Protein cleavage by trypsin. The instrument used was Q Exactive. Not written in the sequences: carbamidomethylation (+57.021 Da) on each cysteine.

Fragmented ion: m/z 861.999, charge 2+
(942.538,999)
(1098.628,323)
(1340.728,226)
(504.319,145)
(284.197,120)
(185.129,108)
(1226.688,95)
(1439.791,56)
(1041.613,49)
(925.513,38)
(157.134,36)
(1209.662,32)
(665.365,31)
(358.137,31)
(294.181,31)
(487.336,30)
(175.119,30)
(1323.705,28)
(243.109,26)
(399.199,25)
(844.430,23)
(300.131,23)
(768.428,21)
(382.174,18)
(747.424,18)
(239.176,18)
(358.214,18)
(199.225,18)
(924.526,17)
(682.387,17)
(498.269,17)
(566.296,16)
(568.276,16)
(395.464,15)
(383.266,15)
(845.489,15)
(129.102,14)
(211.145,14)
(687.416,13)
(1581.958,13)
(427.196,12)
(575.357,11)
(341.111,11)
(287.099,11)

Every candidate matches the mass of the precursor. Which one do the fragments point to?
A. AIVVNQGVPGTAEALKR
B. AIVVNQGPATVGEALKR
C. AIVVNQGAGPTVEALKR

Answer: A

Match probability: 0.99
Peak assignments:
  157.134 a2
  175.119 y1
  185.129 b2
  243.109 internal-NQ
  284.197 b3
  300.131 internal-NQG
  383.266 b4
  399.199 internal-VNQG
  487.336 y4
  665.365 b7-NH3
  682.387 b7
  687.416 y6
  845.489 y8
  924.526 y9-H2O
  925.513 y9-NH3
  942.538 y9
  1041.613 y10
  1098.628 y11
  1209.662 y12-NH3
  1226.688 y12
  1323.705 y13-NH3
  1340.728 y13
  1439.791 y14